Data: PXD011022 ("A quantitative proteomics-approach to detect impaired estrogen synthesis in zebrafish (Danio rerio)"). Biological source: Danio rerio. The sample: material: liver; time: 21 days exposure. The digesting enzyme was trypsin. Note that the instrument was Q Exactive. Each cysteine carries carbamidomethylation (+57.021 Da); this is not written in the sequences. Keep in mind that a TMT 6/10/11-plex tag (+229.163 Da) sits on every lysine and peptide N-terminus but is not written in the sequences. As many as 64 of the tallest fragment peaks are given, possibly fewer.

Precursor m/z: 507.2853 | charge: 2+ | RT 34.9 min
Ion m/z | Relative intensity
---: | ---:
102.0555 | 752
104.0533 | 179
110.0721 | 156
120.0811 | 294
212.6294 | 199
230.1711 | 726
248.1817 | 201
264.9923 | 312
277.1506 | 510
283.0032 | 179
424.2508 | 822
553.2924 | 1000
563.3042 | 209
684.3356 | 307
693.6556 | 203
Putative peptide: GHEMVVL (fairly high, 95%)
PTMs: only the fixed ones
Chemical formula: C42[13C]4H77N10[15N]O12S
Precursor error: -1.8 ppm
Cleavages seen: 3 of 6
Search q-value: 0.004
Precursor neutral mass: 1012.556 Da
Ion assignments: 424.2508 = b2, 553.2924 = b3, 684.3356 = b4, 102.0555 = Imm-E, 104.0533 = Imm-M, 110.0721 = Imm-H, 230.1711 = whole tag